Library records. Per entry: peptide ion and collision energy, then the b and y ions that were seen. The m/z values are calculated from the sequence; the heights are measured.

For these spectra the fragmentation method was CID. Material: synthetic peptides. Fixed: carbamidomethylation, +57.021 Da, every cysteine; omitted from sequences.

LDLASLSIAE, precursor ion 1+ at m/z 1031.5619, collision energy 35
342.202[2%] <b3>
413.239[8%] <b4>
500.271[10%] <b5>
532.298[5%] <y5>
613.356[32%] <b6>
619.330[10%] <y6>
690.367[5%] <y7>
700.388[21%] <b7>
803.451[8%] <y8>
813.472[100%] <b8>
884.509[70%] <b9>
918.478[13%] <y9>

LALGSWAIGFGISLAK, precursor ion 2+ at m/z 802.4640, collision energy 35
298.213[4%] <b3>
331.234[5%] <y3>
418.266[21%] <y4>
442.266[4%] <b5>
453.276[2%] <y9²⁺>
488.795[5%] <y10²⁺>
531.350[27%] <y5>
588.372[27%] <y6>
625.351[4%] <y12²⁺>
628.345[11%] <b6>
653.861[5%] <y13²⁺>
699.382[23%] <b7>
710.403[34%] <y14²⁺>
735.440[25%] <y7>
745.922[41%] <y15²⁺>
792.461[100%] <y8>
812.466[7%] <b8>
869.488[9%] <b9>
905.545[43%] <y9>
976.583[43%] <y10>
1016.556[11%] <b10>
1073.578[5%] <b11>
1162.662[23%] <y11>
1186.662[20%] <b12>
1249.694[7%] <y12>
1273.694[7%] <b13>
1306.715[12%] <y13>
1386.778[4%] <b14>
1457.815[7%] <b15>

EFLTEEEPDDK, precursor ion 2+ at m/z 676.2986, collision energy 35
262.140[6%] <y2>
277.118[9%] <b2>
377.167[2%] <y3>
390.202[6%] <b3>
474.219[100%] <y4>
481.701[8%] <y8²⁺>
491.250[4%] <b4>
538.243[16%] <y9²⁺>
603.262[48%] <y5>
611.777[1%] <y10²⁺>
620.293[8%] <b5>
732.305[64%] <y6>
749.335[7%] <b6>
861.347[68%] <y7>
878.378[19%] <b7>
962.395[68%] <y8>
1075.479[23%] <y9>
1090.458[4%] <b9>
1205.484[4%] <b10>

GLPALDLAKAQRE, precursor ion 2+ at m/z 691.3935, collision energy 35
339.203[2%] <b4>
432.220[2%] <y3>
452.287[2%] <b5>
503.257[11%] <y4>
522.296[4%] <y9²⁺>
557.814[2%] <y10²⁺>
567.314[2%] <b6>
606.341[100%] <y11²⁺>
617.867[9%] <b12²⁺>
631.352[9%] <y5>
662.883[3%] <y12²⁺>
702.389[8%] <y6>
751.435[3%] <b8>
815.473[10%] <y7>
879.530[1%] <b9>
930.500[12%] <y8>
950.567[3%] <b10>
1043.584[4%] <y9>
1078.625[1%] <b11>
1114.621[2%] <y10>
1211.674[3%] <y11>

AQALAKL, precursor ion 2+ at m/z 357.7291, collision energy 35
132.102[8%] <y1>
200.103[46%] <b2>
260.197[4%] <y2>
271.140[16%] <b3>
292.182[8%] <b6²⁺>
322.211[5%] <y6²⁺>
331.234[8%] <y3>
384.224[5%] <b4>
444.318[20%] <y4>
455.261[9%] <b5>
515.355[100%] <y5>
583.356[13%] <b6>

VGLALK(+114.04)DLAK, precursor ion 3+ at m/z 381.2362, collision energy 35
147.113[11%] <y1>
157.097[16%] <b2>
218.150[12%] <y2>
223.634[1%] <y4²⁺>
270.181[9%] <b3>
331.234[10%] <y3>
341.218[13%] <b4>
344.703[26%] <y5²⁺>
348.724[5%] <b6²⁺>
401.245[39%] <y6²⁺>
406.237[7%] <b7²⁺>
436.764[52%] <y7²⁺>
446.261[34%] <y4>
454.302[12%] <b5>
462.779[2%] <b8²⁺>
493.306[63%] <y8²⁺>
498.298[2%] <b9²⁺>
521.816[100%] <y9²⁺>
688.399[9%] <y5>
801.483[3%] <y6>
872.520[3%] <y7>

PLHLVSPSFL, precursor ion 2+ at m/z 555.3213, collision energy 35
279.170[17%] <y2>
348.203[10%] <b3>
366.202[6%] <y3>
372.724[5%] <b7²⁺>
416.240[8%] <b8²⁺>
461.287[34%] <b4>
463.255[52%] <y4>
489.774[100%] <b9²⁺>
506.795[2%] <y9²⁺>
550.287[1%] <y5>
560.355[20%] <b5>
647.388[53%] <b6>
649.356[7%] <y6>
744.440[4%] <b7>
762.440[3%] <y7>
831.472[34%] <b8>
899.499[1%] <y8>
978.541[21%] <b9>

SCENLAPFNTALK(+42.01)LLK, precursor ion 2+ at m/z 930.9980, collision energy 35
373.281[2%] <y3>
491.155[2%] <b4>
543.386[3%] <y4>
604.240[11%] <b5>
656.471[1%] <y5>
675.277[24%] <b6>
727.508[2%] <y6>
744.861[1%] <b13²⁺>
801.403[2%] <b14²⁺>
828.555[3%] <y7>
887.482[2%] <y15²⁺>
919.398[1%] <b8>
942.598[3%] <y8>
1089.667[1%] <y9>
1186.719[100%] <y10>
1257.757[30%] <y11>
1318.610[1%] <b12>
1370.841[2%] <y12>
1484.884[1%] <y13>
1488.715[1%] <b13>
1601.799[1%] <b14>

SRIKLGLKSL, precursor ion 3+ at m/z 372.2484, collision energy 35
132.102[9%] <y1>
219.134[12%] <y2>
243.163[6%] <b4²⁺>
244.140[15%] <b2>
299.705[88%] <b5²⁺>
315.713[44%] <y6²⁺>
328.216[12%] <b6²⁺>
347.229[9%] <y3>
357.224[100%] <b3>
384.758[6%] <b7²⁺>
436.302[3%] <y8²⁺>
448.806[91%] <b8²⁺>
460.313[12%] <y4>
485.319[68%] <b4>
492.322[26%] <b9²⁺>
517.334[68%] <y5>
630.419[12%] <y6>
768.509[9%] <b7>

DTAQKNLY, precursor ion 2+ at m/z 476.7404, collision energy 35
182.081[61%] <y1>
217.082[11%] <b2>
269.155[2%] <y4²⁺>
288.119[3%] <b3>
295.165[8%] <y2>
329.661[1%] <b6²⁺>
368.703[12%] <y6²⁺>
386.203[22%] <b7²⁺>
409.208[3%] <y3>
416.178[8%] <b4>
419.227[3%] <y7²⁺>
537.303[13%] <y4>
544.273[4%] <b5>
658.315[13%] <b6>
665.362[16%] <y5>
736.399[26%] <y6>
771.400[100%] <b7>

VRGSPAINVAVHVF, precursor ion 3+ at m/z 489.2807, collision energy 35
341.206[21%] <b7²⁺>
393.219[29%] <y7²⁺>
398.227[36%] <b8²⁺>
400.230[14%] <b4>
402.214[21%] <y3>
447.761[100%] <b9²⁺>
449.761[21%] <y8²⁺>
501.282[43%] <y4>
532.814[14%] <b11²⁺>
533.806[14%] <y10²⁺>
568.320[21%] <b6>
572.319[79%] <y5>
601.344[29%] <b12²⁺>
650.878[29%] <b13²⁺>
671.388[14%] <y6>
681.404[14%] <b7>
683.883[36%] <y13²⁺>
785.430[14%] <y7>
795.447[7%] <b8>